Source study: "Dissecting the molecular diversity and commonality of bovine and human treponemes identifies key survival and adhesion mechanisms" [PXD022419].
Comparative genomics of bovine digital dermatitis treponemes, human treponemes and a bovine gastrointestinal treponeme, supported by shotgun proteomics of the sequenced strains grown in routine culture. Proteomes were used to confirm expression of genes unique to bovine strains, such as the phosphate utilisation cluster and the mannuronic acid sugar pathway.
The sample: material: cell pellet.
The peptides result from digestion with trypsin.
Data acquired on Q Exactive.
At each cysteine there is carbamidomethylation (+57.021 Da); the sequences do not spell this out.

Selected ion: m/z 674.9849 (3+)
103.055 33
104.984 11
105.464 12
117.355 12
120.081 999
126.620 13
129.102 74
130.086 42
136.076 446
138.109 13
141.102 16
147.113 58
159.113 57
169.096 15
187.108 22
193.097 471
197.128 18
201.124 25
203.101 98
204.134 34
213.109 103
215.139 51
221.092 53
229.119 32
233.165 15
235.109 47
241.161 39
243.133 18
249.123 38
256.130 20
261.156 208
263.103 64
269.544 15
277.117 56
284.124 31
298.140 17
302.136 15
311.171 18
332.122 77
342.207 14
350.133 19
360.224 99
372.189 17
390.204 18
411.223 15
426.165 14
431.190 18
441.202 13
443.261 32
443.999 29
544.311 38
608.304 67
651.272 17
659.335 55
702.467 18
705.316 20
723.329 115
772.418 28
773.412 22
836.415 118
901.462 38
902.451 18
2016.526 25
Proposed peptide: GYFDSVELFELDTM(+15.99)VGGK [strong, 90%]
Elemental formula: C91H135N19O31S | Theoretical neutral mass: 2021.9292 Da | Matched intensity: 84% | Bond coverage: 8 of 17 | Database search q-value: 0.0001
Ion assignments: 147.11: y1, 204.13: y2, 261.16: y3, 360.22: y4, 608.30: y6, 723.33: y7, 836.42: y8, 221.09: b2, 129.10: y1-18, 130.09: y1-17, 187.11: y2-17, 443.26: y5-64, 544.31: y6-64, 659.34: y7-64, 705.32: y7-18, 772.42: y8-64, 901.46: y9-64, 651.27: b6-18, 193.10: a2, 201.12: int(VE-28), 215.14: int(EL-28), 229.12: int(VE), 235.11: int(FD-28), 243.13: int(EL), 249.12: int(FE-28), 263.10: int(FD), 277.12: int(FE), 284.12: int(DSV-18), 302.14: int(DSV), 332.12: int(FDS-18), 350.13: int(FDS), 372.19: int(ELF-18), 390.20: int(ELF), 426.17: int(YFD), 120.08: Imm-F, 136.08: Imm-Y